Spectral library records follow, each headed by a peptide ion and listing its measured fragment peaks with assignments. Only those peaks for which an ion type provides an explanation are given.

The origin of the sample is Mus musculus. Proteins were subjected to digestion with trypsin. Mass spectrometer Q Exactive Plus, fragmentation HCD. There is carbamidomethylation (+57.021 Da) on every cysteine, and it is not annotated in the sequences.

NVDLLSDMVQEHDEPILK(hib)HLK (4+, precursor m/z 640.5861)
(104.05, 7%) [Imm-M] (110.07, 18%) [Imm-H] (186.12, 100%) [a2] (201.12, 67%) [internal LS] (214.12, 26%) [b2]
(229.12, 33%) [internal DL] (251.15, 9%) [internal HL] (260.20, 6%) [y2] (329.15, 17%) [b3] (334.11, 9%) [internal SDM]
(352.20, 5%) [internal K(hib)H] (397.26, 20%) [y3] (611.39, 11%) [y4] (658.37, 9%) [y10^2] (724.48, 14%) [y5]
(777.92, 7%) [y12-H2O^2] (778.42, 11%) [y12-NH3^2] (786.93, 6%) [y12^2] (836.46, 10%) [y13^2] (901.98, 9%) [y14^2]
(934.61, 18%) [y7] (959.49, 11%) [y15^2] (1003.01, 29%) [y16^2] (1059.55, 12%) [y17^2] (1063.65, 9%) [y8]
(1178.68, 13%) [y9] (1315.73, 10%) [y10] (1444.79, 5%) [y11]
Match confidence: probable

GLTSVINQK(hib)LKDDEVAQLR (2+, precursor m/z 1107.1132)
(143.12, 33%) [a2] (171.11, 42%) [b2] (175.12, 48%) [y1] (254.15, 21%) [b3-H2O] (272.16, 38%) [b3]
(288.20, 19%) [y2] (341.18, 93%) [b4-H2O] (359.19, 24%) [b4] (412.26, 20%) [internal VAQL] (416.26, 17%) [y3]
(430.27, 22%) [a5] (440.25, 68%) [b5-H2O] (457.24, 26%) [internal NQK(hib)] (458.26, 36%) [b5] (487.30, 36%) [y4]
(586.37, 33%) [y5] (715.41, 79%) [y6] (756.41, 18%) [y12-NH3^2] (813.43, 17%) [b8] (821.94, 25%) [y13^2]
(830.44, 77%) [y7] (878.49, 28%) [y14^2] (945.47, 87%) [y8] (1073.56, 100%) [y9] (1098.61, 24%) [prec-NH3^2]
(1186.65, 100%) [y10] (1400.78, 61%) [y11] (1642.87, 35%) [y13]
Match confidence: probable